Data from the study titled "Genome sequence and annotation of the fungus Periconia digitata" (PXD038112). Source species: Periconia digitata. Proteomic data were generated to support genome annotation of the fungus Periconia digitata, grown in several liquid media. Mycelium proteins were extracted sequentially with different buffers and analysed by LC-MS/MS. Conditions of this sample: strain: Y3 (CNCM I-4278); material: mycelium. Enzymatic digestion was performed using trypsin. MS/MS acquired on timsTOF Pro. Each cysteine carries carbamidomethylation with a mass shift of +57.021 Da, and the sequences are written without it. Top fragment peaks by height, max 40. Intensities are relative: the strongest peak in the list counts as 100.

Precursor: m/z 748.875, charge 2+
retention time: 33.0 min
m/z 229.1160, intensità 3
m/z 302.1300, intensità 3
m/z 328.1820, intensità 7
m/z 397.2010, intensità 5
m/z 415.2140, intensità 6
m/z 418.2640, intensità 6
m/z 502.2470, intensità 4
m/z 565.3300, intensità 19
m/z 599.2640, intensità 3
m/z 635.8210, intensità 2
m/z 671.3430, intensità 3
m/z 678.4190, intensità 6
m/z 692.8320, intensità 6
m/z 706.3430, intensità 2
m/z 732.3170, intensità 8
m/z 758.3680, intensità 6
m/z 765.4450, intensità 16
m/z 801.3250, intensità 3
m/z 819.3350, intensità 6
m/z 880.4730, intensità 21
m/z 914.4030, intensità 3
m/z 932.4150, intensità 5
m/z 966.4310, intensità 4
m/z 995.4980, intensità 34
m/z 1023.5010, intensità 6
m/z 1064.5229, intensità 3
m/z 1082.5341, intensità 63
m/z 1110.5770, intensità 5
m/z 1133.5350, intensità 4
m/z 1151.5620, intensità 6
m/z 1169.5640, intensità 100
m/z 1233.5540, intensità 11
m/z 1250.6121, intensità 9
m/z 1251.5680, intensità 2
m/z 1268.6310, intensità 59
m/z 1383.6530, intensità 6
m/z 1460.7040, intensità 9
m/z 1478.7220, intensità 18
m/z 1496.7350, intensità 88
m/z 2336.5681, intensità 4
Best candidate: LDVSSDDSIFTAVK - 0.99
Mods: none
Calculated monoisotopic mass: 1495.7406 Da
Share of listed intensity explained: 86%
Protein match: Short chain dehydrogenase (PDIGIT_LOCUS2710, A0A9W4U8N1)
Protein's organism: Periconia digitata
Measured neutral mass: 1495.735 Da
Stretches of unproven order: T11-A12, V13-K14
Assigned peaks:
  229.12 b2
  328.18 b3
  397.20 b4-H2O
  415.21 b4
  418.26 y4
  502.25 b5
  565.33 y5
  599.26 b6-H2O
  678.42 y6
  765.45 y7
  801.33 b8-H2O
  819.34 b8
  880.47 y8
  914.40 b9-H2O
  932.42 b9
  995.50 y9
  1064.52 y10-H2O
  1082.53 y10
  1151.56 y11-H2O
  1169.56 y11
  1233.55 b12-H2O
  1250.61 y12-H2O
  1251.57 b12
  1268.63 y12
  1383.65 y13
  1496.74 parent